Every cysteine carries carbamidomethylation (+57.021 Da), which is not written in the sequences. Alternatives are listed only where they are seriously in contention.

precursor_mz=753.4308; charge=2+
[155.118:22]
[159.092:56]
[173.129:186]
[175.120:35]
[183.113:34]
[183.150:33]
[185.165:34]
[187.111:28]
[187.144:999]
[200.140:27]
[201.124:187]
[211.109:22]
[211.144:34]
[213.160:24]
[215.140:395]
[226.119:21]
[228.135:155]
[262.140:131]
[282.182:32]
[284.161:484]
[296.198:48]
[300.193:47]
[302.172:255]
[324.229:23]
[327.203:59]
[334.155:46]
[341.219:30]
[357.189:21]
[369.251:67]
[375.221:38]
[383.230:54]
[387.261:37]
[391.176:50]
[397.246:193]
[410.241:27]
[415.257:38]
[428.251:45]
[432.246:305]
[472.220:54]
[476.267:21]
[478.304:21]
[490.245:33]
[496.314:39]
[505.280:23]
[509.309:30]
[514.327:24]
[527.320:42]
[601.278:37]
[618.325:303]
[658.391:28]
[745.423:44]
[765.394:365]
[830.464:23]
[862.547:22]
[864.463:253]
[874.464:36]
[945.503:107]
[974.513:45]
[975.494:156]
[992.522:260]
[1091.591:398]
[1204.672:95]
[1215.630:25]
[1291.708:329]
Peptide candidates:
1. TLSIVQVFWGLDK (99%)
Calculated mass: 1504.8290 Da; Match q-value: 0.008; Precursor neutral mass: 1504.847 Da; Cleavage: one end was not made by the enzyme; Stretches of unproven order: T1-L2, D12-K13
Fragment ions: 262.140 is y(2), 375.221 is y(3), 432.246 is y(4), 618.325 is y(5), 765.394 is y(6), 864.463 is y(7), 992.522 is y(8), 1091.591 is y(9), 1204.672 is y(10), 1291.708 is y(11), 215.140 is b(2), 302.172 is b(3), 415.257 is b(4), 514.327 is b(5), 974.513 is y(8)-H2O, 975.494 is y(8)-NH3, 284.161 is b(3)-H2O, 397.246 is b(4)-H2O, 496.314 is b(5)-H2O, 187.144 is a(2), 387.261 is a(4), 173.129 is int. LS-CO, 183.113 is int. LS-H2O, 185.165 is int. IV-CO, 200.140 is int. VQ-CO, 201.124 is int. LS, 213.160 is int. IV, 228.135 is int. VQ, 282.182 is int. SIV-H2O, 300.193 is int. SIV, 327.203 is int. VQV, 334.155 is int. FW, 341.219 is int. IVQ, 391.176 is int. FWG, 428.251 is int. SIVQ, 472.220 is int. WGLD, 490.245 is int. VFWG, 159.092 is W immonium

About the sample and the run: Enzyme used for proteolysis: trypsin. MS instrument: Q Exactive.